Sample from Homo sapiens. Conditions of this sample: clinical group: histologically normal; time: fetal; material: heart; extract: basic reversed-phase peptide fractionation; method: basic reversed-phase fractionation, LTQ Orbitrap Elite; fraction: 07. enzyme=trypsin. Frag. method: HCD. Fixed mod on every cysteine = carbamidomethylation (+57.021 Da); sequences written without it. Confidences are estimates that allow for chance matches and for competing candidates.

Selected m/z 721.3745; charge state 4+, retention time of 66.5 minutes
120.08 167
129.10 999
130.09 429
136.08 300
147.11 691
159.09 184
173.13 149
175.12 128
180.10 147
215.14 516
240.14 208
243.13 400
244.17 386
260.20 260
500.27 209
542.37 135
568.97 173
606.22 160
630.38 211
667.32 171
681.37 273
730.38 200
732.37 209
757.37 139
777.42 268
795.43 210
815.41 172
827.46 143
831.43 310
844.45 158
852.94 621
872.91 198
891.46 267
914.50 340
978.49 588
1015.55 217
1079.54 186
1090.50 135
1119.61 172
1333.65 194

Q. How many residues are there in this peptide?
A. The peptide has 24 residues.

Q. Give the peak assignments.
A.
mz,ion
120.08,imm F
129.10,y1-H2O
130.09,y1-NH3
147.11,y1
215.14,a2
243.13,b2
260.20,y2
500.27,b4
568.97,b14(3+)
630.38,y5
681.37,b11(2+)
777.42,y6
795.43,b13(2+)
827.46,y7-CH4SO
852.94,b14(2+)
891.46,y7
914.50,y8-CH4SO
978.49,y8
1015.55,y9-CH4SO
1079.54,y9
1119.61,b9

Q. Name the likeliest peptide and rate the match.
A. LEKEKSEFKLELDDVTSNM(ox)EQIIK
How sure: secure

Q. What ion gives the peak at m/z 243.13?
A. The signal at m/z 243.13 is annotated b2: the first 2 residues (LE), charge 1+.

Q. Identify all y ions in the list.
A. y1, y2, y5, y6, y7, y8 and y9.